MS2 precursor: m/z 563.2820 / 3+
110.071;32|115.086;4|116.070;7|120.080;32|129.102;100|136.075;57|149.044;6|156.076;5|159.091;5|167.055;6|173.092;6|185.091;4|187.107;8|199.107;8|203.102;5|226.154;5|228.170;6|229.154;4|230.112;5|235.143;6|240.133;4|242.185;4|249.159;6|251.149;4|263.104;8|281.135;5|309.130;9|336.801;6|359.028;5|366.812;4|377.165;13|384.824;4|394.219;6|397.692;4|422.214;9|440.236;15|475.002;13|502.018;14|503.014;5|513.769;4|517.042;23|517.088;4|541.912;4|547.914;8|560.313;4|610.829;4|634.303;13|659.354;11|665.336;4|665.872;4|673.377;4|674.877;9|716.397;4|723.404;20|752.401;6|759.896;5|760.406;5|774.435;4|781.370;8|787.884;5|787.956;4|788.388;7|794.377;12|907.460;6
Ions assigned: 110.071 immonium H | 120.080 immonium F | 281.135 a4 | 309.130 b4 | 377.165 y3 | 394.219 a5 | 397.692 b8²⁺ | 422.214 b5 | 634.303 y6 | 665.336 b7 | 781.370 y7 | 794.377 b8 | 907.460 b9
Peptide call: GGGHIKDELFGTVKDD
Certainty: 0.90
Next best: -
Mods: none
Elemental formula: C73H114N20O26
Calculated mass: 1686.8213 Da
Error: +1.7 ppm
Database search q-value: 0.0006
Protein: Twinfilin-2 (TWF2, Q6IBS0)
Organism: Homo sapiens
Observed mass: 1686.824 Da

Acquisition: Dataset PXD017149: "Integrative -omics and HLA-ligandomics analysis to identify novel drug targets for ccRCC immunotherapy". Organism of origin: Homo sapiens. Recorded for this sample: material: tumor tissue; clinical group: clear cell renal cell carcinoma; extract: HLA class II peptides (Tü39 and L243 immunoprecipitation). The peptides were measured without protease digestion. Setup: LTQ Orbitrap, HCD.